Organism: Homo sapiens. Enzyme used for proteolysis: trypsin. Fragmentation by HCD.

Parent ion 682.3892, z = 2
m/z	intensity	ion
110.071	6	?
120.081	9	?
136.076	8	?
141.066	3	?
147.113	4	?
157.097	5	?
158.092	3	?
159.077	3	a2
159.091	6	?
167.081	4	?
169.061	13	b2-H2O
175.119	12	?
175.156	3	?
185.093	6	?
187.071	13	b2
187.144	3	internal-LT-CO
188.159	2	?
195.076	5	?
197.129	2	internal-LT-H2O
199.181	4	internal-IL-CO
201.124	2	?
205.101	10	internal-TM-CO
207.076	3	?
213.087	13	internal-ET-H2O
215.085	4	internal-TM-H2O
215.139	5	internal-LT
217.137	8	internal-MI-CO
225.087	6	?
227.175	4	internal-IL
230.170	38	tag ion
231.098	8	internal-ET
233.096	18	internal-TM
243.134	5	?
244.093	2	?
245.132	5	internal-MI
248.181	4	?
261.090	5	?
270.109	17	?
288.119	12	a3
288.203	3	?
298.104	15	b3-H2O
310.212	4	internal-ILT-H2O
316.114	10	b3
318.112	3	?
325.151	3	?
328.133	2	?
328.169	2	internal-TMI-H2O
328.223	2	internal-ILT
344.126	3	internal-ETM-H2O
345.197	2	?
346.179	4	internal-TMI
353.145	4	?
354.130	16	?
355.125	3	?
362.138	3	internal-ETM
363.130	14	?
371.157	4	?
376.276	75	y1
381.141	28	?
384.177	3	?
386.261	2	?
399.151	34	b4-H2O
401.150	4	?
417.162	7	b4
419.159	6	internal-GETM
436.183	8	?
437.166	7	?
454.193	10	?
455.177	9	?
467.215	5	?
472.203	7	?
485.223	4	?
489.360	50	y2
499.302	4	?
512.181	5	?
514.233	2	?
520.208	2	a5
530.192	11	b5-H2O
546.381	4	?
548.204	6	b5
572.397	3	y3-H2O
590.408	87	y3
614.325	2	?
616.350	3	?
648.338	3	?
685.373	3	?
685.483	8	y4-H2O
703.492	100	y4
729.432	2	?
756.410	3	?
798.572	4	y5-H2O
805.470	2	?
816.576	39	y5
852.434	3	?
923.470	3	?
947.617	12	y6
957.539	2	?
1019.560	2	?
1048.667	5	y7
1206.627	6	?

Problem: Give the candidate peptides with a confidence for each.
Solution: EGETMILTLK[TMT6plex]
P(correct): 0.99

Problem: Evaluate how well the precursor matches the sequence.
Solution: The m/z calculates to 682.3888, so the error is +0.5 ppm.

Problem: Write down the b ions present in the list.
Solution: b2, b3, b4 and b5.

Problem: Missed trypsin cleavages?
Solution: No.